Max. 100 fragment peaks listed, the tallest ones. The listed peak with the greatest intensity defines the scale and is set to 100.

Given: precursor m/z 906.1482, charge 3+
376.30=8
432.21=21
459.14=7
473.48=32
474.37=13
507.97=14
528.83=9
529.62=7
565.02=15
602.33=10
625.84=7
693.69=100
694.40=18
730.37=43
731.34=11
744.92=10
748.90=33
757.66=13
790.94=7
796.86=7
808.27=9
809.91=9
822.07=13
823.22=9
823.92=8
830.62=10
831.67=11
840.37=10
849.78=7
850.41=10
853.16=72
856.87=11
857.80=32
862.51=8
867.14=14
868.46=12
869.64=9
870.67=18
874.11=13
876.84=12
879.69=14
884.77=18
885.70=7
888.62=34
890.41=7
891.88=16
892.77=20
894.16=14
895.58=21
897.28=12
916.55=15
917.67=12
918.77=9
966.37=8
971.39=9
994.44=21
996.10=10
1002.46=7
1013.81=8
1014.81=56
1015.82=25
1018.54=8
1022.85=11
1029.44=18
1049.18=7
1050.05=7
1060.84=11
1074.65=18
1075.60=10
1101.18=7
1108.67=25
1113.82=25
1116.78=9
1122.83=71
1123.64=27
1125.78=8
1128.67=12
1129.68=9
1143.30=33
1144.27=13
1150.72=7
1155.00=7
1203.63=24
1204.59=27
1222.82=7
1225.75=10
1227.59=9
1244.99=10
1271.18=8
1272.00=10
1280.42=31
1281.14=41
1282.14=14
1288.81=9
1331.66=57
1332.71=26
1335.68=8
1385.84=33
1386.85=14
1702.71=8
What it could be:
1. [+229.1629]-SDGLQWSAEQPC[+57.0215]NPSK[+229.1629]PK[+229.1629], very high, 99%
Theoretical neutral mass: 2715.4259 Da
Intensity explained: 47%
Backbone bonds with an ion: 13 of 17
Fragment annotation:
* 376.30 = y1
* 432.21 = b2
* 473.48 = y2
* 474.37 = y2 13C
* 507.97 = y5++
* 565.02 = y6++
* 602.33 = b4 or b9++
* 693.69 = y8++
* 730.37 = b5
* 731.34 = b5 13C
* 757.66 = y9++
* 822.07 = y10++
* 830.62 = y3
* 857.80 = y11++
* 916.55 = b6
* 994.44 = y13++
* 1014.81 = y5
* 1015.82 = y5 13C
* 1049.18 = y14-H2O++
* 1074.65 = b8
* 1075.60 = b8 13C
* 1113.82 = b16-H2O++
* 1122.83 = b16++
* 1128.67 = y6
* 1129.68 = y6 13C
* 1143.30 = y16++
* 1203.63 = b9
* 1288.81 = y7
* 1331.66 = b10
* 1332.71 = b10 13C
* 1385.84 = y8
* 1386.85 = y8 13C
* 1702.71 = b13

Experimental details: The sample was prepared from Homo sapiens. Proteins were digested with trypsin. The instrument was Orbitrap Fusion, and the fragmentation method was CID. Low-resolution MS/MS; allow 0.5 m/z on fragment masses.